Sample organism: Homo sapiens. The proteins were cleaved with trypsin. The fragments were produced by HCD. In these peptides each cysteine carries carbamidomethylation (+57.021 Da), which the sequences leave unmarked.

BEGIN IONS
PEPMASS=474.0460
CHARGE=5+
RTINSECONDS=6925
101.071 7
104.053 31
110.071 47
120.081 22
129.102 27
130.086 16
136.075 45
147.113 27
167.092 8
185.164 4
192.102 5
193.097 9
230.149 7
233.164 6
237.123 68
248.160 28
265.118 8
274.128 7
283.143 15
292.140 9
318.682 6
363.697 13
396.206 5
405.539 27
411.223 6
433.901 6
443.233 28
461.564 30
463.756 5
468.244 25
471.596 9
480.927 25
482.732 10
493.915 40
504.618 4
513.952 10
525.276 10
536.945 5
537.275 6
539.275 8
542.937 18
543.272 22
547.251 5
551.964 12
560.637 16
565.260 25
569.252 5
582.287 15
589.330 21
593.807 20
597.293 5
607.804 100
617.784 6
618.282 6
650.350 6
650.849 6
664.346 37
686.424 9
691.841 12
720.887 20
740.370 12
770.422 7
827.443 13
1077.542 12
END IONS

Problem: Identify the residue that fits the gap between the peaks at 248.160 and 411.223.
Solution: The residue mass of tyrosine (Y) is 163.063, which matches the gap of 163.063.

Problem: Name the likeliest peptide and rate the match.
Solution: AADRIHQDGIHILVNMNGYTK - near certain

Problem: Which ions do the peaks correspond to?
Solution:
101.07	immonium Q
104.05	immonium M
110.07	immonium H
129.10	y1-H2O
130.09	y1-NH3
136.08	immonium Y
147.11	y1
230.15	y2-H2O
237.12	int YT-CO
248.16	y2
265.12	int YT
405.54	b11^3
411.22	y3
443.23	b12^3
468.24	y4
480.93	b13^3
482.73	b9^2
513.95	b14^3
539.28	b10^2
551.96	b15^3
565.26	y5-NH3
582.29	y5
607.80	b11^2
664.35	b6
720.89	b13^2
770.42	b14^2
827.44	b15^2
1077.54	b10

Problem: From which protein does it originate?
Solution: UDP-N-acetylglucosamine--peptide N-acetylglucosaminyltransferase 110 kDa subunit (OGT, O15294), residues 624 to 644.

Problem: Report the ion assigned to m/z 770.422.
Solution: The ion at m/z 770.422 is b14^2, corresponding to the first 14 residues (AADRIHQDGIHILV), charge 2+.

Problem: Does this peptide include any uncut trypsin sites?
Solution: The sequence shows 1: after R4.

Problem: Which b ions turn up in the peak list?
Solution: b6, b9, b10, b11, b12, b13, b14 and b15.